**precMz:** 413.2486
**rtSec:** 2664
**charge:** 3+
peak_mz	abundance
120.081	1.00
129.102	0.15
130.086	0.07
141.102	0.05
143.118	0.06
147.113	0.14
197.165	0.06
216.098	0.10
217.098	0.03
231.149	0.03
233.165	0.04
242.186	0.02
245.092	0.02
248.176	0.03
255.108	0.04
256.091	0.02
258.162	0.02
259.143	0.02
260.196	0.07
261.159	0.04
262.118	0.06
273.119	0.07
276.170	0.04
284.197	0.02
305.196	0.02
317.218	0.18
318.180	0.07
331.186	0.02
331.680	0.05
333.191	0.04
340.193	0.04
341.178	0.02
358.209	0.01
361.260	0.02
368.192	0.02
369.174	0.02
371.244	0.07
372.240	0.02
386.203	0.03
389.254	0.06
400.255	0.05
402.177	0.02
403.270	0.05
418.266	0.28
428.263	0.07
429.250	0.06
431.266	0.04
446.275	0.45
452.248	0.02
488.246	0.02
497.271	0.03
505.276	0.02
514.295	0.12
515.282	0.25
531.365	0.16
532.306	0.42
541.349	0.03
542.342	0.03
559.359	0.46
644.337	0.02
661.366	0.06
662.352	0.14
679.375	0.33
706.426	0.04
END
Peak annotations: y1 (147.113), y2 (260.196), y3 (317.218), y4 (418.266), y5 (532.306), y6 (679.375), y6++ (340.193), b2 (276.170), b3 (389.254), b4 (446.275), b5 (559.359), b6 (706.426), y1-H2O (129.102), y1-NH3 (130.086), y2-H2O (242.186), y4-H2O (400.255), y5-H2O (514.295), y5-NH3 (515.282), y6-H2O (661.366), y6-NH3 (662.352), y6-H2O++ (331.186), y6-NH3++ (331.680), b2-H2O (258.162), b2-NH3 (259.143), b3-H2O (371.244), b4-H2O (428.263), b4-NH3 (429.250), b5-H2O (541.349), a2 (248.176), a3 (361.260), a5 (531.365), int NT (216.098), int FL-CO (233.165), int NTG-H2O (255.108), int FL (261.159), int FN (262.118), int NTG (273.119), int LGI (284.197), int FLG (318.180), int NTGL (386.203), int FLGI (431.266), imm F (120.081)
Assignment: KFLGIFNTGLK, almost certain, 99%
Modifications: none | Elemental formula: C60H96N14O14 | Monoisotopic mass: 1236.7230 Da | Mass error: +0.7 ppm | Explained intensity: 90% | Protein match: Thyrotropin receptor (TSHR, P16473) | Protein positions: 129-139 | Species: Homo sapiens | Measured neutral mass: 1236.724 Da | Order taken from the database: K1-F2

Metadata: Sample source (organism): Homo sapiens. Precursor fragmentation: HCD.